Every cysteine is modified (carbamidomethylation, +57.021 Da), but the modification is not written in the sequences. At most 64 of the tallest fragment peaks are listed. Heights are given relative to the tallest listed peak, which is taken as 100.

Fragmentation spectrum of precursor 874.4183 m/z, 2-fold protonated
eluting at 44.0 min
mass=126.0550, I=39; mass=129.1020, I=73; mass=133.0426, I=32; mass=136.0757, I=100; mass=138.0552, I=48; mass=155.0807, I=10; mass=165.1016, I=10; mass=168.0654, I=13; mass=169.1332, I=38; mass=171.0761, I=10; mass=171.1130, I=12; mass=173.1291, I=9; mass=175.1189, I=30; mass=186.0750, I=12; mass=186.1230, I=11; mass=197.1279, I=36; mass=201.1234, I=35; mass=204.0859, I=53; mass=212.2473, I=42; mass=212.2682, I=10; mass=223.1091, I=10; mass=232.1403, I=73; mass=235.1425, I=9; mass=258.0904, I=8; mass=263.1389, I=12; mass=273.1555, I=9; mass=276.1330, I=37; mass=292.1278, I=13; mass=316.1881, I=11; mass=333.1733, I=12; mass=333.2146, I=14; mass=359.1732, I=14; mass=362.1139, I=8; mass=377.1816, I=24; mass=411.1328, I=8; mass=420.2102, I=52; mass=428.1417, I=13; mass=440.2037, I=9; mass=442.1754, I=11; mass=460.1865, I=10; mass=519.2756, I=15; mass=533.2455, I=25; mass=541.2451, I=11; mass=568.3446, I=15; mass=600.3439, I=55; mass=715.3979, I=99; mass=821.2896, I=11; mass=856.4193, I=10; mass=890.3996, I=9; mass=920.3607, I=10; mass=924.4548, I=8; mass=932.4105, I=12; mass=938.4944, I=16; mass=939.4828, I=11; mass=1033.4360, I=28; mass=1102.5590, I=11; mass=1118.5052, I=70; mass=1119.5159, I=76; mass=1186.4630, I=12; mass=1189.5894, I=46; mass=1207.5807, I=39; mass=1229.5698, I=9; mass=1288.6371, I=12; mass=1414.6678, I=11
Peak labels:
y(3) +GKE 333.1733
y(4) +S 420.2102
y(5) +V 519.2756
y(7) +PV 715.3979
y(10) +CNI 1102.5590
y(11) +S 1189.5894
b(4) 460.1865
b(8) 920.3607
b(9) +I 1033.4360
b(11) +PV 1229.5698
y(6)-H2O 600.3439
b(4)-H2O 442.1754
b(5)-H2O 541.2451
a(2) 171.1130
int. SGK 273.1555
int. SCN 362.1139
int. PVVSGK 568.3446
imm. C(cam) 133.0426
Call: TPCTVSCNIPVVSGKE
Confidence in the match: very high, 99%
Error: -3.4 ppm
Share of listed intensity explained: 28%
Taxon: Homo sapiens

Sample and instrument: The specimen is from Homo sapiens. Human aortic valve leaflets from heart transplant donors (controls) and from patients with calcific aortic valve disease, the latter split into noncalcified and calcified regions, were profiled by extracellular matrix proteomics to study hyalectan remodelling. This dataset holds the guanidine hydrochloride (core matrisome) extracts. The sample: material: aortic valve leaflet; extract: 4 M guanidine hydrochloride extract (core matrisome), deglycosylated. Peptides were produced with trypsin as the protease. Spectra from Q Exactive HF, fragmentation method HCD.